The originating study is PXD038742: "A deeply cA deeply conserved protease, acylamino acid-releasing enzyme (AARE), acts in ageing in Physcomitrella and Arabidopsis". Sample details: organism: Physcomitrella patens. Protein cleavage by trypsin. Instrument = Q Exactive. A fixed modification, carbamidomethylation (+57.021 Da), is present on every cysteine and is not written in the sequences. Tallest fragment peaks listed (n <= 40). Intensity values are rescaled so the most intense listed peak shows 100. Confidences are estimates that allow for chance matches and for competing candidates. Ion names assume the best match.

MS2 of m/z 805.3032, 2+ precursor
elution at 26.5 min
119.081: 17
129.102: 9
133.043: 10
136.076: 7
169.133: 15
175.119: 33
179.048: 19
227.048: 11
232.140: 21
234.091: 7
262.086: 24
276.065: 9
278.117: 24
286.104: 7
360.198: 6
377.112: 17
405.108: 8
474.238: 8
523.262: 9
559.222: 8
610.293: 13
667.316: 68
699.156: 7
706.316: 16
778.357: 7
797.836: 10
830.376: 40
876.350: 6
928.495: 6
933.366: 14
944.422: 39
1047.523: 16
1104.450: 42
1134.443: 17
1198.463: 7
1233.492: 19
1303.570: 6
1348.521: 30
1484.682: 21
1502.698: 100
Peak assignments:
| m/z | ion |
|---|---|
| 175.119 | y1 |
| 232.140 | y2 |
| 360.198 | y3 |
| 523.262 | y4 |
| 610.293 | y5 |
| 667.316 | y6 |
| 830.376 | y7 |
| 944.422 | y8 |
| 1104.450 | y9 |
| 1233.492 | y10 |
| 1348.521 | y11 |
| 262.086 | b2 |
| 377.112 | b3 |
| 234.091 | a2 |
| 276.065 | int(CD) |
| 405.108 | int(CDE) |
| 133.043 | immonium C(cam) |
| 136.076 | immonium Y |
Candidates:
#1 TCDECNYGSYQGR: 99%
Theoretical neutral mass: 1608.5933 Da
Precursor mass error: -0.9 ppm
Explained intensity: 53%
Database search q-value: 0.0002
Protein: PHD finger-like domain-containing protein 5A (LOC112283523, A9SQ72)
Residues: 45-57
Neutral mass: 1608.592 Da
Order not fixed by the main ion series: T1-C2